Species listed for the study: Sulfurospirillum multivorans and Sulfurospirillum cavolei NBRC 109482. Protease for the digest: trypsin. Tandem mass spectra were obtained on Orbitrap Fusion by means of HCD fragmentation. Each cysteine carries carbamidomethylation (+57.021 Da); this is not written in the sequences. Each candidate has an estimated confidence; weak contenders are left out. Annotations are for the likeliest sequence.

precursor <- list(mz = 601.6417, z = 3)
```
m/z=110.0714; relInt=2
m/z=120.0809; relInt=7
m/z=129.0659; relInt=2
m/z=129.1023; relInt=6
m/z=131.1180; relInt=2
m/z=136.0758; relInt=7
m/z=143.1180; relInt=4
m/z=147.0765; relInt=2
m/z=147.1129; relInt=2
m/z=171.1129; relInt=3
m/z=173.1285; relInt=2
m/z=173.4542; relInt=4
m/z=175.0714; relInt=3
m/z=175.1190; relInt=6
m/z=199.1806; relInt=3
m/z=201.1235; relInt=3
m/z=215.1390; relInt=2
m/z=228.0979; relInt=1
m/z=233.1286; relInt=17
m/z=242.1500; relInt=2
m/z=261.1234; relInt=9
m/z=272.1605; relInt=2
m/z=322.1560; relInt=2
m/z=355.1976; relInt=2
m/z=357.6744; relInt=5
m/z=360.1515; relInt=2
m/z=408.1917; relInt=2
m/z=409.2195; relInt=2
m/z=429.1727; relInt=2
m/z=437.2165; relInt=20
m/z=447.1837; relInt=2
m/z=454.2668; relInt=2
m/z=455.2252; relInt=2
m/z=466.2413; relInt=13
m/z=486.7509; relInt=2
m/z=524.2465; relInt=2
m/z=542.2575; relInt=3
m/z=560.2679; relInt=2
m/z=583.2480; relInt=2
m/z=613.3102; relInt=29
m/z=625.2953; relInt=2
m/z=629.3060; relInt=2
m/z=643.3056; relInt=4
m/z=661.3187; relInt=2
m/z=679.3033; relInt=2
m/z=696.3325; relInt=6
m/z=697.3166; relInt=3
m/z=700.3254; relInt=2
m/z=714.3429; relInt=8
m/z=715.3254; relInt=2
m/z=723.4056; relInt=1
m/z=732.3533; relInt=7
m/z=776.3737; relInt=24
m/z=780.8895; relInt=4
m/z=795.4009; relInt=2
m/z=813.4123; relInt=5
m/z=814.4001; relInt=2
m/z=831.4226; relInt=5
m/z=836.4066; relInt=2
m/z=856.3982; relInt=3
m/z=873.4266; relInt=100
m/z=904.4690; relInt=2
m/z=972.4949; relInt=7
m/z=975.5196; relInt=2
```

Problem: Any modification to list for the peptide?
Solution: Modifications to report: none.

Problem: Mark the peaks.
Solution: 175.12 = y1; 409.22 = y3; 466.24 = y4; 613.31 = y5; 776.37 = y6; 873.43 = y7; 437.22 = y7(2+); 972.49 = y8; 486.75 = y8(2+); 175.07 = b2; 360.15 = b4; 447.18 = b5; 560.27 = b6; 661.32 = b7; 732.35 = b8; 831.42 = b9; 856.40 = y7-NH3; 228.10 = b3-H2O; 429.17 = b5-H2O; 542.26 = b6-H2O; 643.31 = b7-H2O; 714.34 = b8-H2O; 715.33 = b8-NH3; 813.41 = b9-H2O; 814.40 = b9-NH3; 147.08 = a2; 143.12 = int(AV-CO); 171.11 = int(AV); 173.13 = int(SI-CO); 201.12 = int(SI); 215.14 = int(IT); 233.13 = int(PY-CO); 261.12 = int(PY); 272.16 = int(TAV); 408.19 = int(PYF); 120.08 = Imm-F; 136.08 = Imm-Y

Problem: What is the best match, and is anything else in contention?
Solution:
1. SSANSITAVVPYFGYAR [99%]

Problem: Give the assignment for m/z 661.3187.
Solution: The identity of the m/z 661.3187 peak is b7: the first 7 residues (SSANSIT), charge 1+.

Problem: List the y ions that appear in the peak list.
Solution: y1, y3, y4, y5, y6, y7 and y8.